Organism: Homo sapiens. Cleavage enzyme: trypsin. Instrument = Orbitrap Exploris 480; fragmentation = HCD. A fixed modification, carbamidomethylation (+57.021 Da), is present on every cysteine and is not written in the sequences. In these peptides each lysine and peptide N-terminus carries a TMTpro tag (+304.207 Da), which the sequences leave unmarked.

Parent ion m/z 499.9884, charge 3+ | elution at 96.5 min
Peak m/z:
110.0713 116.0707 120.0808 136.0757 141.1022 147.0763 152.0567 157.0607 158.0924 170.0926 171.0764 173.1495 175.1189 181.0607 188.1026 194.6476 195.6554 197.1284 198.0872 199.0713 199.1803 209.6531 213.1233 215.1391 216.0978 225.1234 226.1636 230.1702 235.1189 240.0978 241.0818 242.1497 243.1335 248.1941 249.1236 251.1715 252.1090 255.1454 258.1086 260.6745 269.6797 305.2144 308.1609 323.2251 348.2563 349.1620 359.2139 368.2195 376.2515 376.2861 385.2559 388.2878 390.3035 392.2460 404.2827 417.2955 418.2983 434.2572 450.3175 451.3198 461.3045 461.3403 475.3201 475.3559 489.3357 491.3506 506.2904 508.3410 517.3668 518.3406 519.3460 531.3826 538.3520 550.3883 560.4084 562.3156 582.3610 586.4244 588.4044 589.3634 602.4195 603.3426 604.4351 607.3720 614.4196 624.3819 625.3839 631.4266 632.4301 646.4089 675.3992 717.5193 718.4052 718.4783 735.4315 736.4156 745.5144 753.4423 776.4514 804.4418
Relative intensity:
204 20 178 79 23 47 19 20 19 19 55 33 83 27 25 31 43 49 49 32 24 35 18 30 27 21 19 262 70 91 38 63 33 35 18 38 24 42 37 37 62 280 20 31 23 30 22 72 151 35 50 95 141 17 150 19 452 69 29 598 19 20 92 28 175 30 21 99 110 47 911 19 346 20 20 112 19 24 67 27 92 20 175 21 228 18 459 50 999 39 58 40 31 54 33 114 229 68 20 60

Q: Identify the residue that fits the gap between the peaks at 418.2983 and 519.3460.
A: The match is threonine (T): gap 101.0477, residue mass 101.0477.

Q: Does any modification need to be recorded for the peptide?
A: No reportable modification.

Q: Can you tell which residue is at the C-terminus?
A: Lysine, symbol K.

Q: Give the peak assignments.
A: 451.3198 y_1 +K | 226.1636 y_1++ | 538.3520 y_2 +S | 269.6797 y_2++ | 625.3839 y_3 +S | 753.4423 y_4 +Q | 418.2983 b_1 +I | 519.3460 b_2 +T | 632.4301 b_3 +L | 745.5144 b_4 +L | 260.6745 y_2-H2O++ | 607.3720 y_3-H2O | 735.4315 y_4-H2O | 736.4156 y_4-NH3 | 368.2195 y_4-H2O++ | 614.4196 b_3-H2O | 390.3035 a_1 | 491.3506 a_2 | 604.4351 a_3 | 717.5193 a_4 | 188.1026 QS-CO internal | 197.1284 TL-H2O internal | 198.0872 QS-H2O internal | 215.1391 TL internal | 216.0978 QS internal | 242.1497 LQ internal | 305.2144 cleaved tag

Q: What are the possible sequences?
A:
- ITLLQSSK 0.99

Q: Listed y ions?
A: y1, y2, y3 and y4.

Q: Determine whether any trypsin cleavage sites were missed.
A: No missed sites.